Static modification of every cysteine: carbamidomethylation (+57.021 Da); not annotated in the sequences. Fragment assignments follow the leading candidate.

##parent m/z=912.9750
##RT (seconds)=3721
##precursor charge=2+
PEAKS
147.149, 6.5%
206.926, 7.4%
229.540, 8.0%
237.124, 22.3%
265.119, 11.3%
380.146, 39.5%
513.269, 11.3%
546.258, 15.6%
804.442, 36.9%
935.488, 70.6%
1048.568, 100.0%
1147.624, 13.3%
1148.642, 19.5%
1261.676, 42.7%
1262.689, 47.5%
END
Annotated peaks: y7 = 804.442, y8 = 935.488, y9 = 1048.568, y10 = 1147.624, y11 = 1261.676, b2 = 265.119, b3 = 380.146, b5-H2O = 546.258, a2 = 237.124, y11 isotope = 1262.689
Top hit: TYDALNVLMAMNIISR (90%)
Formula: C79H133N21O24S2
Precursor error: +4.4 ppm
Intensity explained: 88%
Organism: Homo sapiens
Residues the ladder does not order: T1-Y2, A4-L5, A10-R16

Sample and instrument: Sample origin: Homo sapiens. Peptides were produced with trypsin as the protease. Frag. method: HCD.